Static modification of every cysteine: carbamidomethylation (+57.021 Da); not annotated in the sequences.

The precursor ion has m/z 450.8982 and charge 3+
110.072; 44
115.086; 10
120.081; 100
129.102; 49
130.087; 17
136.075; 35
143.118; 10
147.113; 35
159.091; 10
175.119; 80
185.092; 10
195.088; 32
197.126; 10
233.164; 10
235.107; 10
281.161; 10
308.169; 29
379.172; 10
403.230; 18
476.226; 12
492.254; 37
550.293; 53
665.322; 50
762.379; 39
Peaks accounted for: [(175.119, "y1+"), (403.230, "y3+"), (550.293, "y4+"), (665.322, "y5+"), (762.379, "y6+"), (185.092, "b2+"), (379.172, "b4+"), (492.254, "b5+"), (195.088, "HG internal"), (110.072, "Imm-H"), (120.081, "Imm-F")]
Sequence: SPHGIPPDFLDR, secure
PTMs: none | Molecular formula: C61H91N17O18 | Mass error: -0.0 ppm | Explained intensity: 66% | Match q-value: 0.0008

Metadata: The peptides result from digestion with trypsin. Mass spectrometer: Q Exactive.